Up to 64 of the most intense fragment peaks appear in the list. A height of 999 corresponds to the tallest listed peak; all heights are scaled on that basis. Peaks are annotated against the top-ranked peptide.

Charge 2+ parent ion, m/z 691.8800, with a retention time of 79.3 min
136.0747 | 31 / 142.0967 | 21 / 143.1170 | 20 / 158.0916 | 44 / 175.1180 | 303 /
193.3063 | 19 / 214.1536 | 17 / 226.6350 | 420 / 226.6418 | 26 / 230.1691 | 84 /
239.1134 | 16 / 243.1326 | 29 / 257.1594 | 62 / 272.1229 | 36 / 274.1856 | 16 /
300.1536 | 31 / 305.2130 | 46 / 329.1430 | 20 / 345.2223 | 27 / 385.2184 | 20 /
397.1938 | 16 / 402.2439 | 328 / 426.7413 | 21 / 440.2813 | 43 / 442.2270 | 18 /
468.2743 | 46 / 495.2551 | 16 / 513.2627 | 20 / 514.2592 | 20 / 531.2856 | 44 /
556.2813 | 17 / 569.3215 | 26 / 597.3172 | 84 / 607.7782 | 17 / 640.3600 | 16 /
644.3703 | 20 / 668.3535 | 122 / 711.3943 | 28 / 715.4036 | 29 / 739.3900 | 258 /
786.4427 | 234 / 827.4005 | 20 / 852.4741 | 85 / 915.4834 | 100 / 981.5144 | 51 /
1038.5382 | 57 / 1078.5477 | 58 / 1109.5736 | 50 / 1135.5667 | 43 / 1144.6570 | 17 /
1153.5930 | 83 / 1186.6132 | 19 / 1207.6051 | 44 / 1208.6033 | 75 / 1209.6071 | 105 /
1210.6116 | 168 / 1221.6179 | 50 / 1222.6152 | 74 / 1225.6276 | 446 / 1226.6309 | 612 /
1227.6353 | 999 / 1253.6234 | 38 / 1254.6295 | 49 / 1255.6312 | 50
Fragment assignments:
136.0747,imm(Y)
158.0916,y1-NH3
175.1180,y1
257.1594,y2-NH3
272.1229,internal EAA
274.1856,y2
300.1536,internal LEG
305.2130,cleaved tag
345.2223,y3
385.2184,y4-NH3
402.2439,y4
440.2813,a1
468.2743,b1
514.2592,y5-NH3
531.2856,y5
569.3215,a2
597.3172,b2
640.3600,a3
644.3703,y6
668.3535,b3
711.3943,a4
715.4036,y7
739.3900,b4
786.4427,y8
852.4741,b5
915.4834,y9
981.5144,b6
1038.5382,b7
1109.5736,b8
Putative peptide: (tmtpro)-YEAALEGAVR
Conf.: 99%
PTMs: a TMTpro tag on the N-terminus
Formula: C55[13C]7H100N14[15N]2O19
Monoisotopic mass: 1381.7526 Da
Matched intensity: 38%
Taxon: Mus musculus
Precursor neutral mass: 1381.745 Da

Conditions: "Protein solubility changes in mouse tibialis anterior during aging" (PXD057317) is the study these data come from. The material is from Mus musculus. Sample conditions: material: tibialis anterior muscle; fraction: 54. Digestion: trypsin. Measured on Orbitrap Exploris 480 (HCD).